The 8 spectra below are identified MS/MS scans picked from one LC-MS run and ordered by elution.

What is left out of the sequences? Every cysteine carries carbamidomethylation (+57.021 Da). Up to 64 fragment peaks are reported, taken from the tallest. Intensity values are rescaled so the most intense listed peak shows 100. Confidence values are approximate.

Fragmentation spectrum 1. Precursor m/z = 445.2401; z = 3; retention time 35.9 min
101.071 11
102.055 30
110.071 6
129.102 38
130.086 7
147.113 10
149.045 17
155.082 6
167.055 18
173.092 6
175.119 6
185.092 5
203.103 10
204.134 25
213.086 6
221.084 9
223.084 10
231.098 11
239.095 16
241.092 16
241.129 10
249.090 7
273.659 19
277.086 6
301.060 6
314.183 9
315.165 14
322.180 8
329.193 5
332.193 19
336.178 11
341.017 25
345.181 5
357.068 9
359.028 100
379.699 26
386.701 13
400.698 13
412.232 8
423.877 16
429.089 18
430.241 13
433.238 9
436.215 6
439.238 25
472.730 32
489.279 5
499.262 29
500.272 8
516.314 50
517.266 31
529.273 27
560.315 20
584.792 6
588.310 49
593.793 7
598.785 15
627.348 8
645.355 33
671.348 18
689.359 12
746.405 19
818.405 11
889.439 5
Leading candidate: RATTSATEALQGK (near certain, 99%)
Calculated mass: 1332.6997 Da
Residues the ladder does not order: R1-T3, S5-A6
Interpreted peaks:
101.071 11 immonium Q
102.055 30 immonium E
110.071 6 unknown
129.102 38 y(1)-H2O
130.086 7 y(1)-NH3
147.113 10 y(1)
149.045 17 unknown
155.082 6 internal AT-H2O
167.055 18 unknown
173.092 6 internal AT
175.119 6 unknown
185.092 5 internal TT-H2O
203.103 10 internal TT
204.134 25 y(2)
213.086 6 internal TE-H2O
221.084 9 unknown
223.084 10 unknown
231.098 11 internal TE
239.095 16 unknown
241.092 16 unknown
241.129 10 unknown
249.090 7 unknown
273.659 19 unknown
277.086 6 unknown
301.060 6 unknown
314.183 9 y(3)-H2O
315.165 14 y(3)-NH3
322.180 8 unknown
329.193 5 b(3)
332.193 19 y(3)
336.178 11 b(7)-H2O(2+)
341.017 25 unknown
345.181 5 b(7)(2+)
357.068 9 unknown
359.028 100 unknown
379.699 26 unknown
386.701 13 unknown
400.698 13 b(8)-H2O(2+)
412.232 8 b(4)-H2O
423.877 16 unknown
429.089 18 unknown
430.241 13 b(4)
433.238 9 unknown
436.215 6 b(9)-H2O(2+)
439.238 25 p-H2O(3+)
472.730 32 unknown
489.279 5 unknown
499.262 29 b(5)-H2O
500.272 8 unknown
516.314 50 y(5)
517.266 31 unknown
529.273 27 unknown
560.315 20 a(6)
584.792 6 unknown
588.310 49 b(6)
593.793 7 unknown
598.785 15 unknown
627.348 8 y(6)-H2O
645.355 33 y(6)
671.348 18 b(7)-H2O
689.359 12 b(7)
746.405 19 y(7)
818.405 11 b(8)
889.439 5 b(9)

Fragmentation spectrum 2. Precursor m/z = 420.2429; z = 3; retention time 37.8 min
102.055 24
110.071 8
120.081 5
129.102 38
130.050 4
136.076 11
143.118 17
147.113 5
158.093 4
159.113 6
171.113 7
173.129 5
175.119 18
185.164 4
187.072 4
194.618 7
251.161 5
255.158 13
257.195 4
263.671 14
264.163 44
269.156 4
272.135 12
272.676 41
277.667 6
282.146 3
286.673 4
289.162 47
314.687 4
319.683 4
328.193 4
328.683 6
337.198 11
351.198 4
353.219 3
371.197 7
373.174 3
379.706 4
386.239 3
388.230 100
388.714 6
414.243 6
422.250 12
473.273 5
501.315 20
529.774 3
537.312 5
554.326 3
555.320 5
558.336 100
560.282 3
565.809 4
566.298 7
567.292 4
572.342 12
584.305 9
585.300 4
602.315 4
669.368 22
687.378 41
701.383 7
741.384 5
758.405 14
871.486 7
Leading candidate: KKESVEGLVNR (near certain, 99%)
Calculated mass: 1257.7041 Da
Residues the ladder does not order: none
Interpreted peaks:
102.055 24 immonium E
110.071 8 unknown
120.081 5 unknown
129.102 38 b(2)(2+)
130.050 4 unknown
136.076 11 unknown
143.118 17 internal GL-CO
147.113 5 unknown
158.093 4 y(1)-NH3
159.113 6 unknown
171.113 7 internal GL
173.129 5 unknown
175.119 18 y(1)
185.164 4 unknown
187.072 4 internal EG
194.618 7 y(3)(2+)
251.161 5 y(4)(2+)
255.158 13 unknown
257.195 4 b(2)
263.671 14 unknown
264.163 44 unknown
269.156 4 unknown
272.135 12 y(2)-NH3
272.676 41 unknown
277.667 6 b(5)-H2O(2+)
282.146 3 unknown
286.673 4 b(5)(2+)
289.162 47 y(2)
314.687 4 unknown
319.683 4 unknown
328.193 4 unknown
328.683 6 unknown
337.198 11 unknown
351.198 4 b(6)(2+)
353.219 3 unknown
371.197 7 unknown
373.174 3 internal SVEG
379.706 4 b(7)(2+)
386.239 3 b(3)
388.230 100 y(3)
388.714 6 unknown
414.243 6 p-H2O(3+)
422.250 12 unknown
473.273 5 b(4)
501.315 20 y(4)
529.774 3 unknown
537.312 5 unknown
554.326 3 b(5)-H2O
555.320 5 unknown
558.336 100 y(5)
560.282 3 unknown
565.809 4 y(10)(2+)
566.298 7 unknown
567.292 4 unknown
572.342 12 b(5)
584.305 9 unknown
585.300 4 unknown
602.315 4 unknown
669.368 22 y(6)-H2O
687.378 41 y(6)
701.383 7 b(6)
741.384 5 b(7)-NH3
758.405 14 b(7)
871.486 7 b(8)

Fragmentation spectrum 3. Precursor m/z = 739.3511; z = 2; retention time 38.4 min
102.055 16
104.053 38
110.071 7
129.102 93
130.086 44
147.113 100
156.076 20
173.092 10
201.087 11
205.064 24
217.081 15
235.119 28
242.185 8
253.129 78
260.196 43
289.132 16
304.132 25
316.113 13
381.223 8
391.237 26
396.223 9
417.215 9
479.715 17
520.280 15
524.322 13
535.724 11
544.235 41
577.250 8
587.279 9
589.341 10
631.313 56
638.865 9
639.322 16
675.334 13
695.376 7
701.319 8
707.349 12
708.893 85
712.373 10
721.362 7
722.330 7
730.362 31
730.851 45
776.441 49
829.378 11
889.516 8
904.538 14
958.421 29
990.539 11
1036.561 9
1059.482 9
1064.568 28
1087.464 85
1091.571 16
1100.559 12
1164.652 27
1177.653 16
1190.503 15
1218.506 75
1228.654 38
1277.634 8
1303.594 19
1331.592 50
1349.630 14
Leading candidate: SEVRDNQEEMLK (near certain, 99%)
Calculated mass: 1476.6879 Da
Residues the ladder does not order: S1-E2, V3-D5
Interpreted peaks:
102.055 16 immonium E
104.053 38 immonium M
110.071 7 unknown
129.102 93 y(1)-H2O
130.086 44 y(1)-NH3
147.113 100 y(1)
156.076 20 unknown
173.092 10 unknown
201.087 11 unknown
205.064 24 unknown
217.081 15 b(2)
235.119 28 unknown
242.185 8 y(2)-H2O
253.129 78 unknown
260.196 43 y(2)
289.132 16 unknown
304.132 25 unknown
316.113 13 unknown
381.223 8 unknown
391.237 26 y(3)
396.223 9 unknown
417.215 9 unknown
479.715 17 b(8)(2+)
520.280 15 y(4)
524.322 13 unknown
535.724 11 b(9)-NH3(2+)
544.235 41 b(9)(2+)
577.250 8 unknown
587.279 9 b(5)
589.341 10 unknown
631.313 56 y(10)(2+)
638.865 9 unknown
639.322 16 unknown
675.334 13 unknown
695.376 7 unknown
701.319 8 b(6)
707.349 12 unknown
708.893 85 unknown
712.373 10 unknown
721.362 7 unknown
722.330 7 unknown
730.362 31 unknown
730.851 45 unknown
776.441 49 unknown
829.378 11 b(7)
889.516 8 unknown
904.538 14 unknown
958.421 29 b(8)
990.539 11 unknown
1036.561 9 unknown
1059.482 9 unknown
1064.568 28 unknown
1087.464 85 b(9)
1091.571 16 unknown
1100.559 12 unknown
1164.652 27 unknown
1177.653 16 unknown
1190.503 15 a(10)
1218.506 75 b(10)
1228.654 38 unknown
1277.634 8 unknown
1303.594 19 a(11)
1331.592 50 b(11)
1349.630 14 unknown

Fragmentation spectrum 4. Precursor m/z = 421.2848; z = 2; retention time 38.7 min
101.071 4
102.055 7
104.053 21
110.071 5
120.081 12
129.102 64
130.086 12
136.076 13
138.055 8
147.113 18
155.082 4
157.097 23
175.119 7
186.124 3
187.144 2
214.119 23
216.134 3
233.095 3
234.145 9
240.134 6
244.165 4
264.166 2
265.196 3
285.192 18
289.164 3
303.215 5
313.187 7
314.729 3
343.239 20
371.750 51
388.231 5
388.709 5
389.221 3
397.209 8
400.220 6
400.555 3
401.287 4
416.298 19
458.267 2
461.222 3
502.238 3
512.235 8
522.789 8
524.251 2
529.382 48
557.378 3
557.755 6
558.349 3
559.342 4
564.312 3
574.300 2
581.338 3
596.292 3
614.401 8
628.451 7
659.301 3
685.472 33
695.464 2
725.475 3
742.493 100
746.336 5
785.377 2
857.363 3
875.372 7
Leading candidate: VGGVILRK (near certain, 99%)
Calculated mass: 840.5545 Da
Residues the ladder does not order: none
Interpreted peaks:
101.071 4 unknown
102.055 7 unknown
104.053 21 unknown
110.071 5 unknown
120.081 12 unknown
129.102 64 a(2)
130.086 12 y(1)-NH3
136.076 13 unknown
138.055 8 unknown
147.113 18 y(1)
155.082 4 unknown
157.097 23 b(2)
175.119 7 unknown
186.124 3 a(3)
187.144 2 unknown
214.119 23 b(3)
216.134 3 unknown
233.095 3 unknown
234.145 9 unknown
240.134 6 unknown
244.165 4 unknown
264.166 2 unknown
265.196 3 y(4)(2+)
285.192 18 a(4)
289.164 3 unknown
303.215 5 y(2)
313.187 7 b(4)
314.729 3 y(5)(2+)
343.239 20 y(6)(2+)
371.750 51 y(7)(2+)
388.231 5 unknown
388.709 5 unknown
389.221 3 unknown
397.209 8 unknown
400.220 6 unknown
400.555 3 unknown
401.287 4 unknown
416.298 19 y(3)
458.267 2 unknown
461.222 3 unknown
502.238 3 unknown
512.235 8 unknown
522.789 8 unknown
524.251 2 unknown
529.382 48 y(4)
557.378 3 unknown
557.755 6 unknown
558.349 3 unknown
559.342 4 unknown
564.312 3 unknown
574.300 2 unknown
581.338 3 unknown
596.292 3 unknown
614.401 8 unknown
628.451 7 y(5)
659.301 3 unknown
685.472 33 y(6)
695.464 2 unknown
725.475 3 unknown
742.493 100 y(7)
746.336 5 unknown
785.377 2 unknown
857.363 3 unknown
875.372 7 unknown
Probable co-eluting peptide: MEKESFDYSK, 3+, precursor 421.86. Ions: 234.145 is y(2), 397.209 is y(3), 512.235 is y(4), 659.301 is y(5), 746.336 is y(6), 875.372 is y(7)

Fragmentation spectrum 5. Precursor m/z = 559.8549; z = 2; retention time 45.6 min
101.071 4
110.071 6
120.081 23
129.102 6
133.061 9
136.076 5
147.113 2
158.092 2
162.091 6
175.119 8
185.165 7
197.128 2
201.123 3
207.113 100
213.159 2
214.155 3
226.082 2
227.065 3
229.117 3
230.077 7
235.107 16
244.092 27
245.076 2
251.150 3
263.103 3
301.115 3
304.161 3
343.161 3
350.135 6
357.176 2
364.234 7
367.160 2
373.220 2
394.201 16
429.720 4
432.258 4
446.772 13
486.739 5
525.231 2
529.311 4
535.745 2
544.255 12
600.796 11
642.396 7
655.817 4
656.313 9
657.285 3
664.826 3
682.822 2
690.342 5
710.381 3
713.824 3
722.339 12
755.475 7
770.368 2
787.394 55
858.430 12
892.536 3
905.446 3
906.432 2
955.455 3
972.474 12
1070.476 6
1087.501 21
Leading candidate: LIHIIPERK (very likely, 90%)
Calculated mass: 1117.6972 Da
Residues the ladder does not order: E7-R8
Interpreted peaks:
101.071 4 unknown
110.071 6 immonium H
120.081 23 unknown
129.102 6 y(1)-H2O
133.061 9 unknown
136.076 5 unknown
147.113 2 y(1)
158.092 2 unknown
162.091 6 unknown
175.119 8 unknown
185.165 7 unknown
197.128 2 unknown
201.123 3 unknown
207.113 100 unknown
213.159 2 unknown
214.155 3 unknown
226.082 2 unknown
227.065 3 unknown
229.117 3 unknown
230.077 7 unknown
235.107 16 unknown
244.092 27 unknown
245.076 2 unknown
251.150 3 unknown
263.103 3 unknown
301.115 3 unknown
304.161 3 unknown
343.161 3 unknown
350.135 6 unknown
357.176 2 unknown
364.234 7 b(3)
367.160 2 unknown
373.220 2 unknown
394.201 16 unknown
429.720 4 unknown
432.258 4 y(3)
446.772 13 y(7)(2+)
486.739 5 unknown
525.231 2 unknown
529.311 4 y(4)
535.745 2 unknown
544.255 12 unknown
600.796 11 unknown
642.396 7 y(5)
655.817 4 unknown
656.313 9 unknown
657.285 3 unknown
664.826 3 unknown
682.822 2 unknown
690.342 5 unknown
710.381 3 unknown
713.824 3 unknown
722.339 12 unknown
755.475 7 y(6)
770.368 2 unknown
787.394 55 unknown
858.430 12 unknown
892.536 3 y(7)
905.446 3 unknown
906.432 2 unknown
955.455 3 unknown
972.474 12 unknown
1070.476 6 unknown
1087.501 21 unknown

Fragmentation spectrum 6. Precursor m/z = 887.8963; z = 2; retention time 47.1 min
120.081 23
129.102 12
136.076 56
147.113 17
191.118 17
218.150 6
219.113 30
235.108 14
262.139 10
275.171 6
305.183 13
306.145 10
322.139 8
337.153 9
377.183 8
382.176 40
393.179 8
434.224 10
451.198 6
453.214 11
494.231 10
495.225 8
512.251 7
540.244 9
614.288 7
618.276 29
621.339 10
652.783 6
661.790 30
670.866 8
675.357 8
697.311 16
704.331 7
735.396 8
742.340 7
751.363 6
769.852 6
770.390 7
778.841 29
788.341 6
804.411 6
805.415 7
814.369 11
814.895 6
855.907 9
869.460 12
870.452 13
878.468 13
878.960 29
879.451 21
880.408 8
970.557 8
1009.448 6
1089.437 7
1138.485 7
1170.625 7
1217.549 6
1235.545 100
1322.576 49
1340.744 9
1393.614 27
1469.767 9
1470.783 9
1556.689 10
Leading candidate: FAYASPEEEKETMDK (near certain, 99%)
Calculated mass: 1773.7767 Da
Residues the ladder does not order: F1-A2, K10-E11
Interpreted peaks:
120.081 23 immonium F
129.102 12 y(1)-H2O
136.076 56 immonium Y
147.113 17 y(1)
191.118 17 a(2)
218.150 6 unknown
219.113 30 b(2)
235.108 14 internal AY
262.139 10 y(2)
275.171 6 unknown
305.183 13 unknown
306.145 10 internal AYA
322.139 8 internal YAS
337.153 9 unknown
377.183 8 unknown
382.176 40 b(3)
393.179 8 y(3)
434.224 10 unknown
451.198 6 unknown
453.214 11 b(4)
494.231 10 y(4)
495.225 8 unknown
512.251 7 a(5)
540.244 9 b(5)
614.288 7 unknown
618.276 29 y(10)(2+)
621.339 10 unknown
652.783 6 y(11)-H2O(2+)
661.790 30 y(11)(2+)
670.866 8 unknown
675.357 8 unknown
697.311 16 y(12)(2+)
704.331 7 unknown
735.396 8 unknown
742.340 7 unknown
751.363 6 y(6)
769.852 6 unknown
770.390 7 unknown
778.841 29 y(13)(2+)
788.341 6 unknown
804.411 6 unknown
805.415 7 unknown
814.369 11 unknown
814.895 6 unknown
855.907 9 unknown
869.460 12 unknown
870.452 13 unknown
878.468 13 unknown
878.960 29 unknown
879.451 21 unknown
880.408 8 y(7)
970.557 8 unknown
1009.448 6 y(8)
1089.437 7 unknown
1138.485 7 y(9)
1170.625 7 unknown
1217.549 6 unknown
1235.545 100 y(10)
1322.576 49 y(11)
1340.744 9 unknown
1393.614 27 y(12)
1469.767 9 unknown
1470.783 9 unknown
1556.689 10 y(13)
Probable co-eluting peptide: RFENKPVVAEAVESAK, 2+, precursor 887.48. Ions: 218.150 is y(2), 305.183 is y(3), 434.224 is y(4), 675.357 is b(5), 804.411 is y(8), 1170.625 is b(10), 1469.767 is b(13), 1470.783 is y(14)

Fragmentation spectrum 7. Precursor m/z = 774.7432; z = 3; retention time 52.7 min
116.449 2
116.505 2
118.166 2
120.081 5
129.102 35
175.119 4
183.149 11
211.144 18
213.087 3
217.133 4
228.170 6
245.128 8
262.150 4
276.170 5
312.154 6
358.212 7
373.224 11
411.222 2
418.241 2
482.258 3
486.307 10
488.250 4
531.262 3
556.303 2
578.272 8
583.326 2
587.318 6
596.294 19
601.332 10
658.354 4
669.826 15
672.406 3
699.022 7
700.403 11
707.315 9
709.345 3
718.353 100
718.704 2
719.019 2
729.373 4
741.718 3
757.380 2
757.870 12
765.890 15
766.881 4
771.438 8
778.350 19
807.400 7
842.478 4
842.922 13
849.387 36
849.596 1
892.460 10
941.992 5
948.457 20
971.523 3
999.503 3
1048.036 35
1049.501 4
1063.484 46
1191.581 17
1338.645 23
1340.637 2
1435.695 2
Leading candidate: VKPDVVAVGSGSDVIRPDGNQGR (very likely, 90%)
Calculated mass: 2321.2088 Da
Residues the ladder does not order: G9-D13, V14-D18, G19-G22
Interpreted peaks:
116.449 2 unknown
116.505 2 unknown
118.166 2 unknown
120.081 5 unknown
129.102 35 unknown
175.119 4 y(1)
183.149 11 unknown
211.144 18 b(2)-NH3
213.087 3 unknown
217.133 4 unknown
228.170 6 b(2)
245.128 8 unknown
262.150 4 unknown
276.170 5 unknown
312.154 6 unknown
358.212 7 unknown
373.224 11 unknown
411.222 2 unknown
418.241 2 unknown
482.258 3 unknown
486.307 10 unknown
488.250 4 unknown
531.262 3 y(5)
556.303 2 y(10)(2+)
578.272 8 unknown
583.326 2 unknown
587.318 6 unknown
596.294 19 unknown
601.332 10 unknown
658.354 4 unknown
669.826 15 unknown
672.406 3 unknown
699.022 7 y(21)(3+)
700.403 11 unknown
707.315 9 unknown
709.345 3 unknown
718.353 100 unknown
718.704 2 unknown
719.019 2 unknown
729.373 4 unknown
741.718 3 y(22)(3+)
757.380 2 unknown
757.870 12 y(15)(2+)
765.890 15 unknown
766.881 4 unknown
771.438 8 unknown
778.350 19 unknown
807.400 7 y(16)(2+)
842.478 4 unknown
842.922 13 y(17)(2+)
849.387 36 unknown
849.596 1 unknown
892.460 10 y(18)(2+)
941.992 5 y(19)(2+)
948.457 20 unknown
971.523 3 unknown
999.503 3 y(20)(2+)
1048.036 35 y(21)(2+)
1049.501 4 unknown
1063.484 46 unknown
1191.581 17 unknown
1338.645 23 unknown
1340.637 2 unknown
1435.695 2 unknown
Probable co-eluting peptide: IPFKDVAAECGVSR, 2+, precursor 774.89. Ions: 262.150 is y(2), 358.212 is b(3), 418.241 is y(4), 486.307 is b(4), 578.272 is y(5), 601.332 is b(5), 700.403 is b(6), 707.315 is y(6), 771.438 is b(7), 778.350 is y(7), 842.478 is b(8), 849.387 is y(8), 948.457 is y(9), 971.523 is b(9), 1063.484 is y(10), 1191.581 is y(11), 1338.645 is y(12), 1435.695 is y(13)

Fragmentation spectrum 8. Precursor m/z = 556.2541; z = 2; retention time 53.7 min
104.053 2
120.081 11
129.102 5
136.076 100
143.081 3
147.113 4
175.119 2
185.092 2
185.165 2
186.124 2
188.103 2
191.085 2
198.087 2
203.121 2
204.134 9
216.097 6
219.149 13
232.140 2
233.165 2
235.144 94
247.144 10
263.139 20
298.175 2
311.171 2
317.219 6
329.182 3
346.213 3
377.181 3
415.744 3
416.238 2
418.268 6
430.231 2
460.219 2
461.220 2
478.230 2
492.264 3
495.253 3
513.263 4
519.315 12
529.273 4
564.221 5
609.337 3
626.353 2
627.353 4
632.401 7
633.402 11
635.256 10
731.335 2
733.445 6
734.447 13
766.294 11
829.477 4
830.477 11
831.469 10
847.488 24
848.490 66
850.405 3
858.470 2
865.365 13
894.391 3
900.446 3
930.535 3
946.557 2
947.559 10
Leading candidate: FVVMAGCDGR (very likely, 90%)
Calculated mass: 1110.4950 Da
Taxon: Bacteroides intestinalis
Residues the ladder does not order: F1-V2, G6-D8
Interpreted peaks:
104.053 2 immonium M
120.081 11 immonium F
129.102 5 unknown
136.076 100 unknown
143.081 3 unknown
147.113 4 unknown
175.119 2 y(1)
185.092 2 unknown
185.165 2 unknown
186.124 2 unknown
188.103 2 unknown
191.085 2 unknown
198.087 2 unknown
203.121 2 unknown
204.134 9 unknown
216.097 6 unknown
219.149 13 a(2)
232.140 2 y(2)
233.165 2 unknown
235.144 94 unknown
247.144 10 b(2)
263.139 20 unknown
298.175 2 unknown
311.171 2 unknown
317.219 6 unknown
329.182 3 unknown
346.213 3 b(3)
377.181 3 unknown
415.744 3 unknown
416.238 2 unknown
418.268 6 unknown
430.231 2 unknown
460.219 2 unknown
461.220 2 unknown
478.230 2 unknown
492.264 3 unknown
495.253 3 unknown
513.263 4 unknown
519.315 12 unknown
529.273 4 unknown
564.221 5 y(5)
609.337 3 unknown
626.353 2 unknown
627.353 4 unknown
632.401 7 unknown
633.402 11 unknown
635.256 10 y(6)
731.335 2 unknown
733.445 6 unknown
734.447 13 unknown
766.294 11 y(7)
829.477 4 unknown
830.477 11 unknown
831.469 10 unknown
847.488 24 unknown
848.490 66 unknown
850.405 3 unknown
858.470 2 unknown
865.365 13 y(8)
894.391 3 unknown
900.446 3 unknown
930.535 3 unknown
946.557 2 unknown
947.559 10 unknown
Probable co-eluting peptide: YVNTITTLGK, 2+, precursor 555.32. Ions: 147.113 is y(1), 204.134 is y(2), 263.139 is b(2), 317.219 is y(3), 377.181 is b(3), 418.268 is y(4), 478.230 is b(4), 519.315 is y(5), 632.401 is y(6), 733.445 is y(7), 847.488 is y(8), 946.557 is y(9)

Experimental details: The protein sample was treated with trypsin for digestion. Precursors were fragmented using HCD; instrument: Orbitrap Exploris 480.